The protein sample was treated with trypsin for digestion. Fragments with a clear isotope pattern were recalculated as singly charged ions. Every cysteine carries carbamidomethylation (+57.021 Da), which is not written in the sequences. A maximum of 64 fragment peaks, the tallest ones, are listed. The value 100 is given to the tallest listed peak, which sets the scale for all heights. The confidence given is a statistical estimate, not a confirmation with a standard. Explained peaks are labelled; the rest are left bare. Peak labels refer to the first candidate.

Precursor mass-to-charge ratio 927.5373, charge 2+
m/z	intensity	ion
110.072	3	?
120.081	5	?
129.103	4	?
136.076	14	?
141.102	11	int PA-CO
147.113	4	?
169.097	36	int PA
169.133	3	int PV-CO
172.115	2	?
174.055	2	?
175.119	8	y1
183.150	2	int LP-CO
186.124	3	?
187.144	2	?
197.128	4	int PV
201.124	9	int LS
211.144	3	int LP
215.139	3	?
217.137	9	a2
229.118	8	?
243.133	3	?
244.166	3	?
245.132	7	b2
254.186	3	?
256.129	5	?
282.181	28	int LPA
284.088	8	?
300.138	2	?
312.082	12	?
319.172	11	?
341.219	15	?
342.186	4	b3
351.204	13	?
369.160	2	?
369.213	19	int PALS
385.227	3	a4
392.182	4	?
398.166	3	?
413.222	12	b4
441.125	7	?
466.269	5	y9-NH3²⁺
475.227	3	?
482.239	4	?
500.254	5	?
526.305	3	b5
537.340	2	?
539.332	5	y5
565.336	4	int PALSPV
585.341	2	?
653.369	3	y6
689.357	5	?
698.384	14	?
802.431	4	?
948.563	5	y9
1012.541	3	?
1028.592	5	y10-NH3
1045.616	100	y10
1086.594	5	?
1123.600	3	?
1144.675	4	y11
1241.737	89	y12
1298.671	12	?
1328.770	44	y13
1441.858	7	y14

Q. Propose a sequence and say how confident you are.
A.
#1 MLPALSPVPPVVNPAPVR	very strong, 99%